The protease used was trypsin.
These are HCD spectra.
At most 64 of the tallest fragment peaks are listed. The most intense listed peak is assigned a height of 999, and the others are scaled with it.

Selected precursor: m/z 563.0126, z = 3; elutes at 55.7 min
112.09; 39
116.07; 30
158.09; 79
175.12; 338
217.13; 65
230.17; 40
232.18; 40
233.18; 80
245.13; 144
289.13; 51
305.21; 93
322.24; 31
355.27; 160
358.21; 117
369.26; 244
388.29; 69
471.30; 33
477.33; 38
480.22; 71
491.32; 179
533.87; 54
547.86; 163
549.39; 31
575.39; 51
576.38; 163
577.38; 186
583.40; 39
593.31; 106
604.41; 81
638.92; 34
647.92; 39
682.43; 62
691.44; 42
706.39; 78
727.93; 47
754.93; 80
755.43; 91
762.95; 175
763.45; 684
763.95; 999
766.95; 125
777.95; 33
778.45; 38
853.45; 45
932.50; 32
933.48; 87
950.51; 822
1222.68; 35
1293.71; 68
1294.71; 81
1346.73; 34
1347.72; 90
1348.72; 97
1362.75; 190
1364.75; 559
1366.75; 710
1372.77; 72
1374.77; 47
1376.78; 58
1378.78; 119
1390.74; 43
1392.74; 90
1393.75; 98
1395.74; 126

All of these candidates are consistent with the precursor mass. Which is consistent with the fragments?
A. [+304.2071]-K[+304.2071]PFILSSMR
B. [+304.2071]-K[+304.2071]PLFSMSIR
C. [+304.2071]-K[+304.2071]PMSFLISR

[+304.2071]-K[+304.2071]PFILSSMR, candidate A.

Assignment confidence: 99%
Matched peaks:
950.51	y8
175.12	y1
369.26	b1^2
491.32	b3^2
547.86	b4^2
358.21	internal-PFI
593.31	y5
305.21	intact tag
933.48	y8-NH3
604.41	b5^2
158.09	y1-NH3
706.39	y6
480.22	y4
682.43	b7-H2O^2
289.13	y2-NH3
853.45	y7
691.44	b7^2
647.92	b6^2
112.09	imm. R-NH3
638.92	b6-H2O^2
471.30	internal-PFIL
932.50	y8-H2O